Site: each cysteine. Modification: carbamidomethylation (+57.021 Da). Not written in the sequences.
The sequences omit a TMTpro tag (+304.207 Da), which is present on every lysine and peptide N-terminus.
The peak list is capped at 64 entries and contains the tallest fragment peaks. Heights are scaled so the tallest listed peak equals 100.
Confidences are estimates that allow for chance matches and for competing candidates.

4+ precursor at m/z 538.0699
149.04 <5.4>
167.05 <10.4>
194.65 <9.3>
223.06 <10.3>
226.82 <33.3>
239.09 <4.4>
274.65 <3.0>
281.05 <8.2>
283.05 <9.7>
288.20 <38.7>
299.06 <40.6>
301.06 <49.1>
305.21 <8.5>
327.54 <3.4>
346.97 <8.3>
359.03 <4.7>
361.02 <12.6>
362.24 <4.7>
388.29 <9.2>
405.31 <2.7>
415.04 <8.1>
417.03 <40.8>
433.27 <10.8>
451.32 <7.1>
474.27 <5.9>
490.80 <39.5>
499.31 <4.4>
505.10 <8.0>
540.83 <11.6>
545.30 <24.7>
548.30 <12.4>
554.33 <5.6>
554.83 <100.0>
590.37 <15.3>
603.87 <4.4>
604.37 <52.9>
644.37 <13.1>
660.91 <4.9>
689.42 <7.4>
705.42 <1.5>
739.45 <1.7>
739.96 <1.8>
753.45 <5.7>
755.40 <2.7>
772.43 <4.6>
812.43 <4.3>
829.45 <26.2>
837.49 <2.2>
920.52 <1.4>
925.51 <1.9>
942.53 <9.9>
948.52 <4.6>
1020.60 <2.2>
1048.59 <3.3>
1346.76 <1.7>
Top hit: GADKQVIGQVAADLR (very high, 99%)
Formula: C81[13C]14H163N23[15N]4O28
Calculated mass: 2148.2512 Da
Mass error: -0.3 ppm
Share of listed intensity explained: 52%
Bond coverage: 12 of 14
Order not fixed by the main ion series: A12-D13, L14-R15
Peak annotations: 288.20: y2 | 474.27: y4 | 545.30: y5 | 644.37: y6 | 772.43: y7 | 829.45: y8 | 942.53: y9 | 362.24: b1 | 433.27: b2 | 548.30: b3 | 490.80: b4++ | 554.83: b5++ | 604.37: b6++ | 660.91: b7++ | 689.42: b8++ | 753.45: b9++ | 755.40: y7-NH3 | 812.43: y8-NH3 | 925.51: y9-NH3 | 305.21: whole tag

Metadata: The proteins underwent trypsin digestion. What were the spectra measured on? Orbitrap Fusion Lumos.